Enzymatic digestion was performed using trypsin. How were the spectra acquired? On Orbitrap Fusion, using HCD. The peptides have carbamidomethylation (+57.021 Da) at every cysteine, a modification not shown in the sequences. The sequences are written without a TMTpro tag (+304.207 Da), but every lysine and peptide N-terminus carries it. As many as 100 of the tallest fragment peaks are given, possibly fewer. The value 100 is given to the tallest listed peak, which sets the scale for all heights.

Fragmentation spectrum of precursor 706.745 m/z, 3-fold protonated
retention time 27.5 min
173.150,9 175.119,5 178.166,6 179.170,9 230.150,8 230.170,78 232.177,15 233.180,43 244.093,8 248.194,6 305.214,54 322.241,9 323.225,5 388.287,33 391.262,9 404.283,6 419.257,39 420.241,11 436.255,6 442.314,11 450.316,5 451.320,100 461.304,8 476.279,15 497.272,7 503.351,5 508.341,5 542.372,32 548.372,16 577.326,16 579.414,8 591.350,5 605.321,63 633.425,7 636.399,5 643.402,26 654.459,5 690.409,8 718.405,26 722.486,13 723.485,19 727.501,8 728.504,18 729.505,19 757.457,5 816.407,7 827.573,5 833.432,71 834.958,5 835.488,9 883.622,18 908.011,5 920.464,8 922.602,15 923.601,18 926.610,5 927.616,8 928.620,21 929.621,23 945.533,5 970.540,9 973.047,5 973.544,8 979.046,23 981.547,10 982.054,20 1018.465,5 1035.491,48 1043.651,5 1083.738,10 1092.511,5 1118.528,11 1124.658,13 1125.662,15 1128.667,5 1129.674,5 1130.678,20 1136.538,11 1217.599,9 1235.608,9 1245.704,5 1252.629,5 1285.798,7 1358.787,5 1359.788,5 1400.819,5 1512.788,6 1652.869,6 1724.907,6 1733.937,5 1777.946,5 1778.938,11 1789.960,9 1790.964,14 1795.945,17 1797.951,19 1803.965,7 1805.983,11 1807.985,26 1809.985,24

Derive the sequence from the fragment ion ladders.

Precursor m/z 706.745, charge 3+, neutral mass 2117.213 Da.

From the C-terminus, the y series, with water plus one proton (19.018) as its origin:
y1 451.320: +432.302 = K(+304.21)
y2 883.622: +432.302 = K(+304.21)
y4 1083.738: +200.116 = a gap that could be L/I + S, or T + V
y6 1285.798: +202.060 = a gap that could be A + M, or D + S
y7 1400.819: +115.021 = D
Intact peptide (MH+) less the final y ion: 717.40 = a gap, left open

Here is the b series, read from the N-terminus and starting from a proton (1.007):
b1 419.257: +418.250 = N with the terminal +304.21
b2 476.279: +57.022 = G
b3 605.321: +129.042 = E
b4 718.405: +113.084 = L/I
b5 833.432: +115.027 = D
b6 920.464: +87.032 = S
b7 1035.491: +115.027 = D
b8 1136.538: +101.047 = T
b9 1235.608: +99.070 = V
Gap from the last b ion to MH+ - H2O: 864.60 = tentatively K(+304.21) + K(+304.21)

Match = NGEIDSDTVKK, mass (calc.) = 2117.215 Da. Caveat: nothing in these steps tells L from I.

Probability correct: 0.99
Annotated peaks: [(451.32, "y1"), (833.43, "b5"), (605.32, "b3"), (305.21, "intact tag"), (1035.49, "b7"), (419.26, "b1"), (542.37, "y4++"), (643.40, "y6++"), (718.41, "b4"), (883.62, "y2"), (577.33, "a3"), (476.28, "b2"), (1118.53, "b8-H2O"), (1136.54, "b8"), (442.31, "y2++"), (1083.74, "y4"), (1235.61, "b9"), (391.26, "a1"), (1217.60, "b9-H2O"), (920.46, "b6"), (690.41, "a4"), (1285.80, "y6"), (633.43, "internal TVK"), (816.41, "b5-NH3"), (1400.82, "y7"), (1018.47, "b7-NH3"), (757.46, "y8++")]